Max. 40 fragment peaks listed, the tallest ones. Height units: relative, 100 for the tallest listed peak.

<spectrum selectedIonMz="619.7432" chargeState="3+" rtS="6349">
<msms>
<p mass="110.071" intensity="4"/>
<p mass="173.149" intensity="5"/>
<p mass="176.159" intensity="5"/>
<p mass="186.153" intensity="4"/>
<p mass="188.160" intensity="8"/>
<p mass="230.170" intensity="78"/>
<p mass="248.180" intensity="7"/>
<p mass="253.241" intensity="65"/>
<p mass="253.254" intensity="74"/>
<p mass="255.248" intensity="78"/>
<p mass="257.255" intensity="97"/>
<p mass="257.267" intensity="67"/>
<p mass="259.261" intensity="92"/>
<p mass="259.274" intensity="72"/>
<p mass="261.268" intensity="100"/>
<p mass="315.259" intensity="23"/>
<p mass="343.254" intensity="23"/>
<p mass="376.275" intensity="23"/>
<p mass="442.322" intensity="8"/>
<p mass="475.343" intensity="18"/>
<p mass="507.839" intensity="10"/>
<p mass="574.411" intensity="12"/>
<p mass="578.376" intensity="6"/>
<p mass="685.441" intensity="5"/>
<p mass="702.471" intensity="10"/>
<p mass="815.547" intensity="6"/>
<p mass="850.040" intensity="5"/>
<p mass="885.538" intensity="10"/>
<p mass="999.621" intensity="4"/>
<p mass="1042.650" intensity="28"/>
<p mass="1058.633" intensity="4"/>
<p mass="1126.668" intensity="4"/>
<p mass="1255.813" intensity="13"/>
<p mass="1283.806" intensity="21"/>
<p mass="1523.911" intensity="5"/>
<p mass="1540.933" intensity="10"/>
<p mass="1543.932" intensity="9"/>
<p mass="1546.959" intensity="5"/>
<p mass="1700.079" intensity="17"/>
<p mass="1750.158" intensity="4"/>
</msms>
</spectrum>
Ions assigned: y1 376.275 | y2 475.343 | y3 574.411 | y4 702.471 | y5 815.547 | y7 1058.633 | b1 343.254 | b2 442.322 | b6²⁺ 578.376 | b7 1283.806 | y4-NH3 685.441 | a1 315.259 | a7 1255.813 | intact tag 230.170
Candidates, best first:
#1 (tmt)-IVK(tmt)NELQVVK(tmt) (prob. 0.99)
PTMs: a TMT 6/10/11-plex tag on the N-terminus, a TMT 6/10/11-plex tag on K3 and a TMT 6/10/11-plex tag on K10 | Chemical formula: C77[13C]12H156N17[15N]3O21 | Intensity explained: 24% | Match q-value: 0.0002 | From protein: ER membrane protein complex subunit 1 (MGAL_10B057739, A0A8B6GS44) | Location: 324-333

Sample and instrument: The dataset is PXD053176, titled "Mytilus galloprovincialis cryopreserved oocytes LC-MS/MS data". Organism(s): Mytilus galloprovincialis. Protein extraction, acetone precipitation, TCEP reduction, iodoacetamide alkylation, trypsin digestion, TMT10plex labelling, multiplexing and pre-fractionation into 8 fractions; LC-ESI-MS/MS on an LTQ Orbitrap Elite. Experimental condition: material: oocytes; multiplexed conditions: seawater control, DMSO 1.5 M, ethylene glycol 1.5 M, each cryoprotectant with flash freezing or monitored slow freezing; fraction: 7. Digestion was done with trypsin. Run on LTQ Orbitrap Elite.